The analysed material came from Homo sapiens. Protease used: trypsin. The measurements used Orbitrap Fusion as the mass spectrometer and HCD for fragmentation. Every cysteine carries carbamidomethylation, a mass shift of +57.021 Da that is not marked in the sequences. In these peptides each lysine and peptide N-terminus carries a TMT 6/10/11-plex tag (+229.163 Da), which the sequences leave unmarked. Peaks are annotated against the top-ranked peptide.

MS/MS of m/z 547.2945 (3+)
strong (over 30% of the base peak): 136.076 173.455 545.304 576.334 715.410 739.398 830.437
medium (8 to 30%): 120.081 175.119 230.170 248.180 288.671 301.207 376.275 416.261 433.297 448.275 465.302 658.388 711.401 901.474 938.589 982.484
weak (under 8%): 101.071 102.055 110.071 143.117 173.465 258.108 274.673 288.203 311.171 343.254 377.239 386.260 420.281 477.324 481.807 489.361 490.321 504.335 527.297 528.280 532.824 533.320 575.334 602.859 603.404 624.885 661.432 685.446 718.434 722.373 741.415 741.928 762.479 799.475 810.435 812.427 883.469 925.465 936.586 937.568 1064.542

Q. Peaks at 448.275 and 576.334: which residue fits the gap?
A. The separation is 128.059, consistent with glutamine (Q) at residue mass 128.059.

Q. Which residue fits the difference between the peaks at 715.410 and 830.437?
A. Observed 115.027, residue mass 115.027, matched to aspartate (D).

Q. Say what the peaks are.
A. 175.119 y1 | 288.203 y2 | 416.261 y3 | 545.304 y4 | 658.388 y5 | 715.410 y6 | 830.437 y7 | 901.474 y8 | 1064.542 y9 | 301.207 b1 | 448.275 b2 | 576.334 b3 | 739.398 b4 | 810.435 b5 | 925.465 b6 | 982.484 b7 | 527.297 y4-H2O | 528.280 y4-NH3 | 812.427 y7-H2O | 883.469 y8-H2O | 722.373 b4-NH3 | 420.281 a2 | 711.401 a4 | 258.108 int(EQ) | 101.071 Imm-Q | 102.055 Imm-E | 120.081 Imm-F | 136.076 Imm-Y | 230.170 tag ion

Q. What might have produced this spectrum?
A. AFQYADGLEQLR, 99%

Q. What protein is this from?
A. Deoxyhypusine hydroxylase (DOHH, Q9BU89), residues 287 to 298.